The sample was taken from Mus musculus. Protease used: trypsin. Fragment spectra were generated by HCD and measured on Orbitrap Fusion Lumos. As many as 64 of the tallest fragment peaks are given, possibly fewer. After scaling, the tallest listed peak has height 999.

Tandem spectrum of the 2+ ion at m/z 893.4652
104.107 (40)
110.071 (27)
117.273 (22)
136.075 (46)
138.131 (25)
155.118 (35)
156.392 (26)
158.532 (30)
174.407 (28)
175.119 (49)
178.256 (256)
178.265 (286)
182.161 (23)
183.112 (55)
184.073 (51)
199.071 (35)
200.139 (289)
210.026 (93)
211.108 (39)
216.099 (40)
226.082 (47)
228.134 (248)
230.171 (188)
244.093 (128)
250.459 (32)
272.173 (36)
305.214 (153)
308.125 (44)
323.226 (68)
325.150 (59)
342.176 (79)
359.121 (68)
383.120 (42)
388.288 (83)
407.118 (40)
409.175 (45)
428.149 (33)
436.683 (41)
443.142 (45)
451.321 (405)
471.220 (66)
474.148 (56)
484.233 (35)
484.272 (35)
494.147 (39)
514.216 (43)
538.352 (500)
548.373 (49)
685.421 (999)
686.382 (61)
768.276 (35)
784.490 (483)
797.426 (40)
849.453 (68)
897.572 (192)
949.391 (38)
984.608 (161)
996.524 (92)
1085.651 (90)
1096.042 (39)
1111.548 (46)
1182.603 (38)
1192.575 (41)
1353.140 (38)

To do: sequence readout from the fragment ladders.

The precursor ion at m/z 893.4652 carries charge 2+, so its neutral mass is 1784.916 Da.

y ladder (C-terminus first), start = water + proton (19.018):
y1 451.321: +432.303 = K(+304.21)
y2 538.352: +87.031 = S
y3 685.421: +147.069 = F
y4 784.490: +99.069 = V
y5 897.572: +113.082 = L/I
y6 984.608: +87.036 = S
y7 1085.651: +101.043 = T
From the final y ion to the whole peptide (MH+): 700.27 = residues left unassigned

b series | from N-terminus | start H+ (1.007):
b2 228.134: +227.127 = a mass that would fit A + R, or L/I + N, or Q + V
b3 342.176: +114.042 = N
b4 471.220: +129.044 = E

Across the two ladders, b 471.220 to the complement of y 1085.651: 230.06 = tentatively D + D

What the steps support is [gap 227.127]NE[gap 230.06]TSLVFSK(+304.21); they leave the rest open. L is written for L/I.

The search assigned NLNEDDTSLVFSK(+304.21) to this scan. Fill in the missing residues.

227.127 = NL (calculated 227.127)
230.06 = DD (calculated 230.054)
Calculated mass 1784.912 Da; observed 1784.916 Da.

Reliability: near certain, 99%
Matched peaks: 200.139 -> a2, 211.108 -> b2-NH3, 216.099 -> internal NE-CO, 226.082 -> internal NE-H2O, 228.134 -> b2, 244.093 -> internal NE, 305.214 -> tag ion, 325.150 -> b3-NH3, 342.176 -> b3, 359.121 -> internal NED, 451.321 -> y1, 471.220 -> b4, 474.148 -> internal NEDD, 538.352 -> y2, 685.421 -> y3, 784.490 -> y4, 897.572 -> y5, 984.608 -> y6, 1085.651 -> y7